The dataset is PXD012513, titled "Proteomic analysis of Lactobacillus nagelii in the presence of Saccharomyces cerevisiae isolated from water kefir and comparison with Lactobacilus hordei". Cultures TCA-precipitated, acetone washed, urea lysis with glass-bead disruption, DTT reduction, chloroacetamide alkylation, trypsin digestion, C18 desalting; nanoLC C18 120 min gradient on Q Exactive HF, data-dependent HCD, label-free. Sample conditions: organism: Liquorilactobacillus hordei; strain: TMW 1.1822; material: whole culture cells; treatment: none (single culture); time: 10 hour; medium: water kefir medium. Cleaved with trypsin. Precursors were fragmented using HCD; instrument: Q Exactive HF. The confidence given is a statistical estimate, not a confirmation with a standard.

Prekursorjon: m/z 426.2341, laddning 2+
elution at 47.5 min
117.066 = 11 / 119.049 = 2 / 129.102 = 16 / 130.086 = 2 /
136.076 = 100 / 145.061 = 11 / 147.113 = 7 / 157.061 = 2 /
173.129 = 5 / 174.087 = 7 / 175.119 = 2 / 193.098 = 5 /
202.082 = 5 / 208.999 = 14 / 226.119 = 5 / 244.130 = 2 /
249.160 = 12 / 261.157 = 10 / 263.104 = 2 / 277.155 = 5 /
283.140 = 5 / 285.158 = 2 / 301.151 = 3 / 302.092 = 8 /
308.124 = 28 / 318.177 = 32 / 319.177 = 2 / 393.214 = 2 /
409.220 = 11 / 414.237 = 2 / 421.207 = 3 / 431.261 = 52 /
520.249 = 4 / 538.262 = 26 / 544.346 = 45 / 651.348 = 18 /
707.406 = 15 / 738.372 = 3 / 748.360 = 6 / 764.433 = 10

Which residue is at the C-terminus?
Lysine (K)

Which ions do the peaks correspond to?
117.066 [a2], 129.102 [y1-H2O], 130.086 [y1-NH3], 136.076 [imm(Y)], 145.061 [b2], 147.113 [y1], 244.130 [y2-NH3], 249.160 [int. YL-CO], 261.157 [y2], 277.155 [int. YL], 285.158 [int. LGN], 301.151 [y3-NH3], 308.124 [b3], 318.177 [y3], 393.214 [a4], 414.237 [y4-NH3], 421.207 [b4], 431.261 [y4], 544.346 [y5], 707.406 [y6], 764.433 [y7]

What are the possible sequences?
* SGYLLGNK (confidence 99%)

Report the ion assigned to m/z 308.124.
The annotation at m/z 308.124 is b3, which stands for the first 3 residues (SGY), charge 1+.

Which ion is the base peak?
Identity of m/z 136.076: imm(Y) - the immonium ion of tyrosine.